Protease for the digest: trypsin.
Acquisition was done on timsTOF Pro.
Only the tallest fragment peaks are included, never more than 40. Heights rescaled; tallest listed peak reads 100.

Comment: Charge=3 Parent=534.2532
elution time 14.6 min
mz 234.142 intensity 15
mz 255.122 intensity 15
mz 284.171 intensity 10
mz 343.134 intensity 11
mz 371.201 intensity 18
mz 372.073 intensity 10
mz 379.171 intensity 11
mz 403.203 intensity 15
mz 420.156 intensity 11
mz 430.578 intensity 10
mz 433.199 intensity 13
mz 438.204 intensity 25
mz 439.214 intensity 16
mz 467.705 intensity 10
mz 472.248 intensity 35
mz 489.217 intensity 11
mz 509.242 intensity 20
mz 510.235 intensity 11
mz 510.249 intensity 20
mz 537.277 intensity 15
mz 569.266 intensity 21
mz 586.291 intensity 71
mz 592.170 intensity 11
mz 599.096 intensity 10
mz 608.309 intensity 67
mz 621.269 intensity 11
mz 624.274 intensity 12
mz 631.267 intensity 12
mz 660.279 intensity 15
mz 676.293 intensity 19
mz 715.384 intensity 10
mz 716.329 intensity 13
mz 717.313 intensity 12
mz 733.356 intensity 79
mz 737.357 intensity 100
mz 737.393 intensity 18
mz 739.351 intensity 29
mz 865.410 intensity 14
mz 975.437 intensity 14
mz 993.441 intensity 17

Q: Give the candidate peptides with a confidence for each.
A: ATQHAVEMFNTHSK 99%

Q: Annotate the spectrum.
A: y2 234.14, b5^2+ 255.12, y3 371.20, b4 438.20, y4 472.25, b5 509.24, y5-NH3 569.27, y5 586.29, b6 608.31, y6-NH3 716.33, y6 733.36, b7 737.36, y8-H2O 975.44, y8 993.44

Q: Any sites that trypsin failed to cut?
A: None were missed.

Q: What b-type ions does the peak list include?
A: b4, b5, b6 and b7.

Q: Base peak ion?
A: The peak at m/z 737.357 is b7: the first 7 residues (ATQHAVE), charge 1+.

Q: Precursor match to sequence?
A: The expected m/z is 534.2561, making the error -5.4 ppm.